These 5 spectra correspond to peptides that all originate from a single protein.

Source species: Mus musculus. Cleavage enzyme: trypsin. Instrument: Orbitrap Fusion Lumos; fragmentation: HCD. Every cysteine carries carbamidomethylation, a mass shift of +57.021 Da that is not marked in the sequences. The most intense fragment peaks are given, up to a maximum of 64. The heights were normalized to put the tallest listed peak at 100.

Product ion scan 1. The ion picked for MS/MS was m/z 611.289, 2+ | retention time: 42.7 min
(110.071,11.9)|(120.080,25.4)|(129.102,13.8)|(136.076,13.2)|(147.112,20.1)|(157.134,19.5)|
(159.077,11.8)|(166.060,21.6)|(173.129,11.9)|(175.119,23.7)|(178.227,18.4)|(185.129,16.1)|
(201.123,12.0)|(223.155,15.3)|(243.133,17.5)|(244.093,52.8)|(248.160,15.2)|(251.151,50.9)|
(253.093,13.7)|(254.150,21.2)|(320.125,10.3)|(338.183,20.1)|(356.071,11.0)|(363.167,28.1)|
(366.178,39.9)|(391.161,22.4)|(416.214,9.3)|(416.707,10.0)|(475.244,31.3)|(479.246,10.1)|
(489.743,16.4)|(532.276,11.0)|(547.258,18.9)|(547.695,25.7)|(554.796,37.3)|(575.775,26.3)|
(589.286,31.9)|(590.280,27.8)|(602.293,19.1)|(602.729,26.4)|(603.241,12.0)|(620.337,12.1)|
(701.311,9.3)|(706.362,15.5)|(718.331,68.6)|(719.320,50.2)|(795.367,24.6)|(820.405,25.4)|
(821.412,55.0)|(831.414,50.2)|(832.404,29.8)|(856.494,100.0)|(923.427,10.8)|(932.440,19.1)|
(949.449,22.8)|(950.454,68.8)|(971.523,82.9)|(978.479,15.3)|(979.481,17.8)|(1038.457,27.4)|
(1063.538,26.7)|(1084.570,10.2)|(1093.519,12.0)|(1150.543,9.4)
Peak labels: 175.119 y1+ +R; 338.183 y2+ +Y; 475.244 y3+ +H; 589.286 y4+ +N; 718.331 y5+ +E; 831.414 y6+ +L; 416.214 y6++; 978.479 y7+ +F; 489.743 y7++; 1093.519 y8+ +D; 547.258 y8++; 1150.543 y9+ +G; 575.775 y9++; 244.093 b3+ +AGD; 391.161 b4+ +F; 701.311 y5-NH3+; 363.167 a4+; 602.293 parent-H2O++; 320.125 int GDF; 110.071 immonium H; 120.080 immonium F; 136.076 immonium Y; 979.481 y7+ isotope
Sequence: AGDFLENHYR (confident)

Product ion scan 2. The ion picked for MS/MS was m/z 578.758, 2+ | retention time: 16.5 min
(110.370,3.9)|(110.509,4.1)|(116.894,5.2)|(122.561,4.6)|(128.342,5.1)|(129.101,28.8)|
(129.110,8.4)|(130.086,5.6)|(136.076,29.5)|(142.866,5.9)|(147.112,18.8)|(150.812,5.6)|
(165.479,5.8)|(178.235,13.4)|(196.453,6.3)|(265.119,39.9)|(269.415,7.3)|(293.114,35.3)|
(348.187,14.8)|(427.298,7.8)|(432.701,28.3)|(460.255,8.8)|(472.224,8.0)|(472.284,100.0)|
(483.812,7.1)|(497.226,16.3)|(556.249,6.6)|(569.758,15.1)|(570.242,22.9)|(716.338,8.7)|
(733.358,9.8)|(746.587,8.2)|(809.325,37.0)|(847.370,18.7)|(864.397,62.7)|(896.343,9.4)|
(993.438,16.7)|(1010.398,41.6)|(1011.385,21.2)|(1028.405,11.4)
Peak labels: 147.112 y1+ +K; 348.187 y3+ +SN; 733.358 y6+ +NRD; 864.397 y7+ +M; 432.701 y7++; 993.438 y8+ +E; 497.226 y8++; 293.114 b2+ +YE; 809.325 b6+; 896.343 b7+ +S; 1010.398 b8+ +N; 129.101 y1-H2O+; 130.086 y1-NH3+; 716.338 y6-NH3+; 847.370 y7-NH3+; 265.119 a2+; 569.758 parent-H2O++; 570.242 parent-NH3++; 136.076 immonium Y
Sequence: YEMNRDSNK (confident)

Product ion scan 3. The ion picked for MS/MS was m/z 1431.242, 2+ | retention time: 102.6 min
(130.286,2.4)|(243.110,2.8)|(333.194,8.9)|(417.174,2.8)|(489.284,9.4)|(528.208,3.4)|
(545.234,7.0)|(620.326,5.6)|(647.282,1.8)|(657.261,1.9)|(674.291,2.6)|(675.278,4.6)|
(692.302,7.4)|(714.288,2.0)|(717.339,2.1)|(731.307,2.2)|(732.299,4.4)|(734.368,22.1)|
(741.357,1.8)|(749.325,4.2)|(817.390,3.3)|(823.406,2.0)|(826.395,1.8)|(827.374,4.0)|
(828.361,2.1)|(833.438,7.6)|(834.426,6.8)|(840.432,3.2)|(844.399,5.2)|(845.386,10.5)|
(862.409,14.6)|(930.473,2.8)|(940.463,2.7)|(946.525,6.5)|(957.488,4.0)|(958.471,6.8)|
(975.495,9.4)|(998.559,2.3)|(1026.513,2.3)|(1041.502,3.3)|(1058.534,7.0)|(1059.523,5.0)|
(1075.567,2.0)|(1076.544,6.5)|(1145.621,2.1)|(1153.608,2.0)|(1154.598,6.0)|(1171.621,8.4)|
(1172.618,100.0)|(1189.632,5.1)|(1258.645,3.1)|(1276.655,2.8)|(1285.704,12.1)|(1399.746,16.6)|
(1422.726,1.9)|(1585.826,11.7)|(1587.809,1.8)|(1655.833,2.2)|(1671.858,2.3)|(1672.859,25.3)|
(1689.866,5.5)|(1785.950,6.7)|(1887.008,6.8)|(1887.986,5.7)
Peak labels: 333.194 y2+ +WK; 489.284 y4+ +GV; 620.326 y5+ +M; 734.368 y6+ +N; 833.438 y7+ +V; 946.525 y8+ +L; 1075.567 y9+ +E; 1172.618 y10+ +P; 1285.704 y11+ +I; 1399.746 y12+ +N; 1585.826 y13+ +W; 1672.859 y14+ +S; 1785.950 y15+ +L; 1887.008 y16+ +T; 417.174 b4+; 545.234 b5+ +Q; 692.302 b6+ +F; 749.325 b7+ +G; 862.409 b8+ +I; 975.495 b9+ +L; 1076.544 b10+ +T; 1189.632 b11+ +L; 1276.655 b12+ +S; 1689.866 b15+ +WNI; 717.339 y6-NH3+; 1154.598 y10-H2O+; 1655.833 y14-NH3+; 528.208 b5-NH3+; 674.291 b6-H2O+; 675.278 b6-NH3+; 731.307 b7-H2O+; 732.299 b7-NH3+; 844.399 b8-H2O+; 845.386 b8-NH3+; 957.488 b9-H2O+; 958.471 b9-NH3+; 1058.534 b10-H2O+; 1059.523 b10-NH3+; 1171.621 b11-H2O+; 1258.645 b12-H2O+; 1671.858 b15-H2O+; 1422.726 parent-NH3++; 243.110 int QN
Sequence: SSQNQFGILTLSWNIPELVNMGVWK (confident)

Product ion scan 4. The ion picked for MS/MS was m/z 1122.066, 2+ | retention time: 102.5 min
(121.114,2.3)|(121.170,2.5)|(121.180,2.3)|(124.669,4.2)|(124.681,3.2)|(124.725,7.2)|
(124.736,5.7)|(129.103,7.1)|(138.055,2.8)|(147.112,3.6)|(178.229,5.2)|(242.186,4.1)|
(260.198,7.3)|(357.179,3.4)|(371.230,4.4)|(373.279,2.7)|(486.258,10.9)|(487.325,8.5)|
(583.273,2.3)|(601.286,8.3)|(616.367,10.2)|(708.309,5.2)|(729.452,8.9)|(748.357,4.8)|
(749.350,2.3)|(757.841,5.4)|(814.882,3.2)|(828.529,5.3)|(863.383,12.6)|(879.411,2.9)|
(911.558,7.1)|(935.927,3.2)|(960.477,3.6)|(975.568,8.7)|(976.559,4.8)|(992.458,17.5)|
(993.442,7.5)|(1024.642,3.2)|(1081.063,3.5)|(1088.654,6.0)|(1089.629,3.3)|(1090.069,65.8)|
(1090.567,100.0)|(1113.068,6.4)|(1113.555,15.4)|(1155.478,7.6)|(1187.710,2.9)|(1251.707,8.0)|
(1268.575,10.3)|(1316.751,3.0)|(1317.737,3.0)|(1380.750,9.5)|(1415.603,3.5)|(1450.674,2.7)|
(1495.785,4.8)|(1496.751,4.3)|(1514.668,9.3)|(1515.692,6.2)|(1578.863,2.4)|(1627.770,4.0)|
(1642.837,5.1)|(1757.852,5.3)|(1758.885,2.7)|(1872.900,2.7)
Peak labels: 147.112 y1+ +K; 260.198 y2+ +I; 373.279 y3+ +I; 487.325 y4+ +N; 616.367 y5+ +E; 729.452 y6+ +I; 828.529 y7+ +V; 975.568 y8+ +M(ox); 1088.654 y9+ +I; 1251.707 y10+ +Y; 1380.750 y11+ +E; 1495.785 y12+ +D; 1642.837 y13+ +F; 1757.852 y14+ +D; 1872.900 y15+ +D; 242.186 b2+ +KL; 371.230 b3+ +E; 486.258 b4+ +D; 601.286 b5+ +D; 748.357 b6+ +F; 863.383 b7+ +D; 1155.478 b9+ +EY; 1268.575 b10+ +I; 1415.603 b11+ +M(ox); 708.309 b11++; 1514.668 b12+ +V; 757.841 b12++; 1627.770 b13+ +I; 935.927 b15++ +EN; 992.458 b16++ +I; 129.103 y1-H2O+; 911.558 y8-CH4SO+; 1024.642 y9-CH4SO+; 1187.710 y10-CH4SO+; 1316.751 y11-CH4SO+; 583.273 b5-H2O+; 1450.674 b12-CH4SO+; 1090.069 parent-CH4SO++; 1113.068 parent-H2O++; 1113.555 parent-NH3++; 357.179 int IEN; 1090.567 parent-CH4SO++ isotope
Sequence: KLEDDFDEYIM(ox)VIENIIK (confident)

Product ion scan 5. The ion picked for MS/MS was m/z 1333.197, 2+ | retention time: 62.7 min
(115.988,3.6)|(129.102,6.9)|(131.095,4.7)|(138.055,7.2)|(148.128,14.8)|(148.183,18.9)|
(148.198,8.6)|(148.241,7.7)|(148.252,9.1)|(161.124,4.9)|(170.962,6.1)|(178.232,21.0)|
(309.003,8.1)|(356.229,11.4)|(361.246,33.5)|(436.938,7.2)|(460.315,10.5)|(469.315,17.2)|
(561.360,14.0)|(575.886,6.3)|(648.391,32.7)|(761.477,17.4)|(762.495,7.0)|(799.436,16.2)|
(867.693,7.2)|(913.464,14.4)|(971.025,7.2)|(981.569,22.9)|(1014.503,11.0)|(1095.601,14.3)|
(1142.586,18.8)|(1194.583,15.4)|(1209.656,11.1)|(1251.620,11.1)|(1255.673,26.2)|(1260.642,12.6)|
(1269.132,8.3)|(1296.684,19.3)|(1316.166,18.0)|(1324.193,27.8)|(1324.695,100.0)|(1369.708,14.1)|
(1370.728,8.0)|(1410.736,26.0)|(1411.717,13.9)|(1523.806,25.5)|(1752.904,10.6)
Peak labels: 361.246 y3+ +TIK; 460.315 y4+ +V; 561.360 y5+ +T; 648.391 y6+ +S; 761.477 y7+ +L; 981.569 y9+ +GY; 1095.601 y10+ +N; 1209.656 y11+ +N; 1296.684 y12+ +S; 1410.736 y13+ +N; 1523.806 y14+ +L; 1752.904 y16+ +TQ; 1269.132 y23++; 356.229 b3+ +KQV; 469.315 b4+ +L; 799.436 b7+ +SNE; 913.464 b8+ +N; 1014.503 b9+ +T; 1142.586 b10+ +Q; 1255.673 b11+ +L; 1369.708 b12+ +N; 129.102 y1-H2O+; 1260.642 y23-NH3++; 1194.583 b22-H2O++; 1251.620 b23-NH3++; 1324.193 parent-H2O++; 1324.695 parent-NH3++
Sequence: KQVLSNENTQLNSNNGYLSTVTIK (confident)

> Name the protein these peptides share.
Complement C3 (C3, Q2UVX4, Bos taurus).